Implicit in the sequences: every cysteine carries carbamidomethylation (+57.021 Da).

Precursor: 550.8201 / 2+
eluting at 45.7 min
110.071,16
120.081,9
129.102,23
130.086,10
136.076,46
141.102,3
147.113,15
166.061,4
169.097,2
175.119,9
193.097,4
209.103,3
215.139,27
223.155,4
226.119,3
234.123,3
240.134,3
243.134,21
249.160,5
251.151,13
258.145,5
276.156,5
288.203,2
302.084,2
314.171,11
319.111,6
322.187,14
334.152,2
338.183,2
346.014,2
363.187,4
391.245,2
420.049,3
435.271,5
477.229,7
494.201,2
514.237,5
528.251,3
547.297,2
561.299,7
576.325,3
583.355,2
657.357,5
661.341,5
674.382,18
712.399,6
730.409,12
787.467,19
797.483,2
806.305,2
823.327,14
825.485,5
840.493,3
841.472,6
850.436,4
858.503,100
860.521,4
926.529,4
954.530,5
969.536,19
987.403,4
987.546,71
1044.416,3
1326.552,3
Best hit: IEALLREEK, very strong
Elemental formula: C48H85N13O16 | Theoretical neutral mass: 1099.6237 Da | Explained intensity: 60%
Peak assignments: 147.11 y1; 276.16 y2; 561.30 y4; 674.38 y5; 787.47 y6; 858.50 y7; 987.55 y8; 243.13 b2; 314.17 b3; 825.49 b7; 954.53 b8; 129.10 y1-H2O; 130.09 y1-NH3; 258.15 y2-H2O; 657.36 y5-NH3; 840.49 y7-H2O; 841.47 y7-NH3; 969.54 y8-H2O; 215.14 a2; 797.48 a7; 926.53 a8

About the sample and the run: Cell-free extracts and soluble and membrane fractions from cultures grown on H2 with tetrachloroethene were analysed by discovery shotgun proteomics. These runs guided peptide selection for a targeted, heavy-peptide quantification. The digesting enzyme was trypsin. Instrument: Orbitrap Exploris 480.